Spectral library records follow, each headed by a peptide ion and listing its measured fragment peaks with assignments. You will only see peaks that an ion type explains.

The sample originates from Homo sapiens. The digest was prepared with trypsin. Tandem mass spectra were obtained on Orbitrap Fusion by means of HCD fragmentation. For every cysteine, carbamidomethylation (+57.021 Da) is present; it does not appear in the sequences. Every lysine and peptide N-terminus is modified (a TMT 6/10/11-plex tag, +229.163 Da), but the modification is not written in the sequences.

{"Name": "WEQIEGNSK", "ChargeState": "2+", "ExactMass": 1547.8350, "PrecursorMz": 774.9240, "peak_list": [[230.170, 100, "tag ion"], [376.274, 16, "y1"], [388.255, 10, "a1"], [416.250, 15, "b1"], [463.307, 8, "y2"], [517.297, 8, "a2"], [545.291, 28, "b2"], [577.347, 6, "y3"], [634.374, 21, "y4"], [645.356, 8, "a3"], [673.348, 27, "b3"], [745.396, 4, "y5-H2O"], [758.439, 4, "a4"], [763.414, 18, "y5"], [765.918, 3, "precursor-H2O^2"], [766.405, 6, "precursor-NH3^2"], [786.439, 14, "b4"], [876.494, 11, "y6"], [915.474, 10, "b5"], [972.507, 4, "b6"], [987.535, 4, "y7-NH3"], [1004.548, 8, "y7"], [1058.540, 3, "a7"], [1086.532, 7, "b7"], [1133.596, 12, "y8"]]}
ID confidence: 99%

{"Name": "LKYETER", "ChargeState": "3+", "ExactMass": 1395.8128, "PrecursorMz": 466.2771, "peak_list": [[136.075, 11, "immonium Y"], [158.090, 17, "y1-NH3"], [175.118, 100, "y1"], [230.169, 100, "tag ion"], [315.254, 7, "a1"], [343.250, 7, "b1"], [350.754, 19, "b2^2"], [405.203, 22, "y3"], [432.284, 22, "b3^2"], [496.811, 37, "b4^2"], [527.779, 17, "y6^2"], [538.330, 7, "b5-H2O^2"], [547.330, 22, "b5^2"], [611.843, 26, "b6^2"], [697.310, 12, "y5"]]}
ID confidence: 98%

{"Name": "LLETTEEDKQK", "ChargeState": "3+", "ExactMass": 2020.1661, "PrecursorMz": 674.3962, "peak_list": [[230.170, 100, "tag ion"], [315.258, 10, "a1"], [343.253, 20, "b1"], [376.275, 19, "y1"], [431.301, 19, "y3^2"], [456.337, 8, "b2"], [488.814, 5, "y4^2"], [504.331, 6, "y2"], [585.378, 10, "b3"], [668.395, 5, "precursor-H2O^3"], [686.428, 5, "b4"], [718.908, 4, "y8^2"], [774.413, 5, "y9-H2O^2"], [783.419, 5, "y9^2"], [839.964, 9, "y10^2"], [916.521, 4, "b6"], [1160.589, 11, "b8"]]}
ID confidence: 99%

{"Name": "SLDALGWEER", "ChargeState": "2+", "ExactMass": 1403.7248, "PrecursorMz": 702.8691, "peak_list": [[157.108, 8, "y1-H2O"], [158.092, 29, "y1-NH3"], [159.091, 71, "immonium W"], [175.119, 93, "y1"], [216.111, 10, "int(GW-CO)"], [230.170, 88, "tag ion"], [241.080, 8, "int(EE-H2O)"], [244.108, 14, "int(GW)"], [259.092, 9, "int(EE)"], [287.133, 16, "y2-NH3"], [289.206, 16, "a1"], [300.155, 6, "int(LDA)"], [304.161, 71, "y2"], [317.202, 34, "b1"], [373.149, 5, "int(GWE)"], [402.287, 8, "a2"], [416.179, 8, "y3-NH3"], [430.287, 15, "b2"], [545.312, 97, "b3"], [616.347, 65, "b4"], [659.277, 9, "y5-NH3"], [676.305, 19, "y5"], [693.863, 8, "precursor-H2O^2"], [729.429, 28, "b5"], [786.453, 86, "b6"], [789.393, 7, "y6"], [860.426, 100, "y7"], [944.533, 17, "a7"], [972.523, 20, "b7"], [975.446, 18, "y8"], [1088.530, 16, "y9"], [1101.578, 16, "b8"]]}
ID confidence: 99%

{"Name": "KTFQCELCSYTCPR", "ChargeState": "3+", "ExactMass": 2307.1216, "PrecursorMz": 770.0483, "peak_list": [[133.043, 34, "immonium C(cam)"], [136.076, 24, "immonium Y"], [175.119, 14, "y1"], [230.170, 100, "tag ion"], [255.145, 47, "y2-NH3"], [272.172, 27, "y2"], [294.217, 15, "b1^2"], [344.743, 21, "b2^2"], [415.172, 18, "y3-NH3"], [418.273, 24, "b3^2"], [432.201, 13, "y3"], [482.306, 46, "b4^2"], [533.250, 16, "y4"], [562.320, 35, "b5^2"], [587.431, 21, "b1"], [626.841, 89, "b6^2"], [683.383, 28, "b7^2"], [763.402, 19, "b8^2"], [764.382, 13, "precursor-NH3^3"], [783.344, 39, "y6"], [797.911, 14, "b9-H2O^2"], [806.920, 18, "b9^2"], [943.373, 53, "y7"], [963.593, 13, "b4"], [1056.459, 38, "y8"], [1067.509, 13, "b13^2"], [1185.494, 22, "y9"], [1473.577, 13, "y11"], [1721.709, 13, "y13"]]}
ID confidence: 99%